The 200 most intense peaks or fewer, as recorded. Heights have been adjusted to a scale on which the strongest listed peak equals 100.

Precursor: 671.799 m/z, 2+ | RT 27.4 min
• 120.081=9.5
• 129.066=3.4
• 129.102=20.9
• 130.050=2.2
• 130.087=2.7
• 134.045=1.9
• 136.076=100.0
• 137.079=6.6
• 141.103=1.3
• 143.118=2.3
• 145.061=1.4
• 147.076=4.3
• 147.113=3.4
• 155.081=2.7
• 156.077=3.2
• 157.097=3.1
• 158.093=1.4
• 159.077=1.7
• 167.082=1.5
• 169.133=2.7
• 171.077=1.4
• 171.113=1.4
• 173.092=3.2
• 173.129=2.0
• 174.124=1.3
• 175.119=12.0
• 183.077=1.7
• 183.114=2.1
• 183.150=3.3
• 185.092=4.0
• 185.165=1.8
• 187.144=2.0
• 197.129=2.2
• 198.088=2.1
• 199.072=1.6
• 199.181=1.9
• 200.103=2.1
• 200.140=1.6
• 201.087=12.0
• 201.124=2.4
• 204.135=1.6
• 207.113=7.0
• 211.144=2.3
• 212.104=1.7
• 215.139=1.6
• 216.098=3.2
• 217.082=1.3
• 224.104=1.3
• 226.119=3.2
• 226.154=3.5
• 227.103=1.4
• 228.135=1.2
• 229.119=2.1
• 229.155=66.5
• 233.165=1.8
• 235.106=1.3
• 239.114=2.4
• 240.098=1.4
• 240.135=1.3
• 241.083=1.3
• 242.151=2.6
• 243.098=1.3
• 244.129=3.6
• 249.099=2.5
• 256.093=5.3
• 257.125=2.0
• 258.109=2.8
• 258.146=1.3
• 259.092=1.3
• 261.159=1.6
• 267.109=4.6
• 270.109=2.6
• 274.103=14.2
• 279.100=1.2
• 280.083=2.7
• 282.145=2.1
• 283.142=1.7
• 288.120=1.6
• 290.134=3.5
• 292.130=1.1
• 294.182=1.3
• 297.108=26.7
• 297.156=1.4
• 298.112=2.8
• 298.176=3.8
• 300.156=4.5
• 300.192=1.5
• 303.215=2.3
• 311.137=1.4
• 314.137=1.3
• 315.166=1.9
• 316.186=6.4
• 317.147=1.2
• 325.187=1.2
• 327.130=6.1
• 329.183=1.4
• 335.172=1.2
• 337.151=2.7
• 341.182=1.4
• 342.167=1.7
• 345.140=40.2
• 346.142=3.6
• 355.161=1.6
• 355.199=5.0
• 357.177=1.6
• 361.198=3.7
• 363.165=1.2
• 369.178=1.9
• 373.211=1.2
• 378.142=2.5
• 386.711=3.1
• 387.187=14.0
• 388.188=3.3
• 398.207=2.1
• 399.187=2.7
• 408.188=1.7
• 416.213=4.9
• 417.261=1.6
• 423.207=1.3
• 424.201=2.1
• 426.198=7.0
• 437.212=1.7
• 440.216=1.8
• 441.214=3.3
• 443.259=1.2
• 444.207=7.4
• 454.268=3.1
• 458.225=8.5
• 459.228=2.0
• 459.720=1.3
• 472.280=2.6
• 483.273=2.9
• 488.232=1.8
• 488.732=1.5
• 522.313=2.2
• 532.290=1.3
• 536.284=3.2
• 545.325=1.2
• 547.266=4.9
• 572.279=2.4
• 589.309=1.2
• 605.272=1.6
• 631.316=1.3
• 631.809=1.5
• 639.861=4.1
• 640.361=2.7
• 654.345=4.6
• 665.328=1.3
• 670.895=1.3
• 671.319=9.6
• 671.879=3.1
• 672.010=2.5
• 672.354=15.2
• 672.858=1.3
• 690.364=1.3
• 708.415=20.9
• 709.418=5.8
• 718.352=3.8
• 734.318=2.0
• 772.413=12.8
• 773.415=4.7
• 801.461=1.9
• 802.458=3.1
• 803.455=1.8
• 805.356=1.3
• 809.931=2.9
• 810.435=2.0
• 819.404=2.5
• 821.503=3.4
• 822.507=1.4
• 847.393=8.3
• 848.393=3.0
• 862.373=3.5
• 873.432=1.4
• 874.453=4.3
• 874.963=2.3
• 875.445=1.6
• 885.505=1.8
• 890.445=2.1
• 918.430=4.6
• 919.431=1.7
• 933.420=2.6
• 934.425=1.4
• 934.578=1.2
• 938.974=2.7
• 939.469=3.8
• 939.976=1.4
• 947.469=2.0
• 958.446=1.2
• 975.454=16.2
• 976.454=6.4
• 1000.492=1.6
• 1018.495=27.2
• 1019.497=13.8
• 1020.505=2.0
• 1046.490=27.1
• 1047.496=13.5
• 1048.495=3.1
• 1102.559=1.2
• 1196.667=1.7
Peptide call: IFRDGEEAGAYD
Reliability: 0.99
Modified residues: none
Monoisotopic mass: 1341.5837 Da
Bonds covered: 10 of 11
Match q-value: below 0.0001
Protein match: Protein disulfide-isomerase A3 (Pdia3, P27773)
Residues: 105-116
Residues whose order the peaks leave open: I1-F2
Fragment ions: 120.081 is immonium F, 134.045 is y1, 136.076 is immonium Y, 137.079 is immonium Y iso1, 200.103 is internal-AGA, 233.165 is a2, 240.098 is internal-EAG-H2O, 258.109 is internal-EAG, 261.159 is b2, 279.100 is y2-H2O, 292.130 is internal-GAY, 297.108 is y2, 298.112 is y2 iso1, 363.165 is internal-AGAY, 417.261 is b3, 424.201 is b7++, 459.720 is b8++, 488.232 is b9++, 488.732 is b9++ iso1, 532.290 is b4, 572.279 is b5-NH3, 589.309 is b5, 718.352 is b6, 819.404 is a7, 847.393 is b7, 848.393 is b7 iso1, 918.430 is b8, 919.431 is b8 iso1, 975.454 is b9, 976.454 is b9 iso1, 1018.495 is a10, 1019.497 is a10 iso1, 1020.505 is a10 iso2, 1046.490 is b10, 1047.496 is b10 iso1, 1048.495 is b10 iso2

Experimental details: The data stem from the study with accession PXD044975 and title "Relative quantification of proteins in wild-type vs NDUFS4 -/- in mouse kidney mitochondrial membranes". The biological source of the sample is Mus musculus. Digestion protease: trypsin. Instrument used: Q Exactive HF. Fragmentation used: HCD.